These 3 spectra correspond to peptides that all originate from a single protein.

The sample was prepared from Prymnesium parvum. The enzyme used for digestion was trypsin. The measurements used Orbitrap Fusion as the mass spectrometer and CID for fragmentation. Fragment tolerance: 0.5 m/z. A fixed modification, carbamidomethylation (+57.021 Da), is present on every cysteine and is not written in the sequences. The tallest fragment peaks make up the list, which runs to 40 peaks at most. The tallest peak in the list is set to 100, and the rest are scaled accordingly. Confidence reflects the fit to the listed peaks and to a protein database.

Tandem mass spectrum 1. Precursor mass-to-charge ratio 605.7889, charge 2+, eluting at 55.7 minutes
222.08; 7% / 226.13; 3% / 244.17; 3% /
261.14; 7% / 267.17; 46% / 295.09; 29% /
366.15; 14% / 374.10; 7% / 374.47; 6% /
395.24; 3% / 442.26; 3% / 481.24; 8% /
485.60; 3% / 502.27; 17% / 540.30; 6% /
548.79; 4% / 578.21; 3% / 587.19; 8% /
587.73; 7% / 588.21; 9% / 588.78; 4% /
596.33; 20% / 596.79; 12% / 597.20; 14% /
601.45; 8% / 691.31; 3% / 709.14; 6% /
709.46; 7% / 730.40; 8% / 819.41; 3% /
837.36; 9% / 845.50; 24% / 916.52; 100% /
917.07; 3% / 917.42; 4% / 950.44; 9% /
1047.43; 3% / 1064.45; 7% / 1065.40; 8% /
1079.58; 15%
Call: MYADEVQLNK (prob. 99%)
Interpreted peaks:
916.52  y(8)
267.17  a(2)
295.09  b(2)
845.50  y(7)
502.27  y(4)
1079.58  y(9)
366.15  b(3)
596.79  prec-18(2+)
837.36  b(7)
950.44  b(8)
730.40  y(6)
601.45  y(5)
481.24  b(4)
261.14  y(2)
1064.45  b(9)
540.30  y(9)(2+)
1047.43  b(9)-17
691.31  b(6)-18
244.17  y(2)-17
819.41  b(7)-18

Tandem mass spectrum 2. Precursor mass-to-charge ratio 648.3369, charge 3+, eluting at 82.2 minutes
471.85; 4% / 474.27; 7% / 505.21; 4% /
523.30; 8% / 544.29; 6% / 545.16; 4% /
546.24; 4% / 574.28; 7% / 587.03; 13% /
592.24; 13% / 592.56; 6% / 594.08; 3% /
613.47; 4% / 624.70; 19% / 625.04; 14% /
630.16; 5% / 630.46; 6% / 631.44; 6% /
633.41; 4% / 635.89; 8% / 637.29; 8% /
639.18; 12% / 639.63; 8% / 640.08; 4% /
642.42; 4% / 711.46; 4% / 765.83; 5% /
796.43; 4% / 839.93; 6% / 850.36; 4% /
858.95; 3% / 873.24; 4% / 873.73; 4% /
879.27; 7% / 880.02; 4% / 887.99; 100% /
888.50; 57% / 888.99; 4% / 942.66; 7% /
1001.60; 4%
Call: APPFMETVKPLVQSENR (prob. 99%)
Interpreted peaks:
887.99  y(15)(2+)
624.70  y(16)(3+)
635.89  y(11)(2+)
544.29  b(5)
505.21  y(4)
471.85  y(8)(2+)
633.41  y(5)
1001.60  b(9)

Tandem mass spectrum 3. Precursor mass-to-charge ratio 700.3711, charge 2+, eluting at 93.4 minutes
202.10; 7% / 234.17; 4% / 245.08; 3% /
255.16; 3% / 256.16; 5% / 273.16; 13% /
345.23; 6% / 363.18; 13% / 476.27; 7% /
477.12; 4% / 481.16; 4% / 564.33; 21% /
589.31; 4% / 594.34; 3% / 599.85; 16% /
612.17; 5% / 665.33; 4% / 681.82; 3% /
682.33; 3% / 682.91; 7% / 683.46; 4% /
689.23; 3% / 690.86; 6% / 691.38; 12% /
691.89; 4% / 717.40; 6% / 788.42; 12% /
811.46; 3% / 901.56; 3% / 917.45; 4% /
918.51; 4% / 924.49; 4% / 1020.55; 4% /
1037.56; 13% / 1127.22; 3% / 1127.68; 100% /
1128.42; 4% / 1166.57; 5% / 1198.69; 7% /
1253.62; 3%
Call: NSAPELAQLLESK (prob. 99%)
Interpreted peaks:
1127.68  y(10)
564.33  y(10)(2+)
599.85  y(11)(2+)
273.16  b(3)
363.18  y(3)
1037.56  b(10)
691.38  prec-18(2+)
788.42  y(7)
1198.69  y(11)
476.27  y(4)
202.10  b(2)
717.40  y(6)
345.23  y(3)-18
612.17  b(6)
1166.57  b(11)
256.16  b(3)-17
683.46  b(7)
234.17  y(2)
924.49  b(9)
481.16  b(5)-18
1020.55  b(10)-17
665.33  b(7)-18
589.31  y(5)
245.08  a(3)
901.56  y(8)
594.34  b(6)-18
255.16  b(3)-18
1253.62  b(12)
811.46  b(8)

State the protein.
Eukaryotic translation initiation factor 4 gamma 2 (AB1Y20_001368, A0AB34K842).

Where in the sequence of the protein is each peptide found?
APPFMETVKPLVQSENR (601-617), MYADEVQLNK (1125-1134), NSAPELAQLLESK (1141-1153).

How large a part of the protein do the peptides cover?
40 of 1351 residues (3%).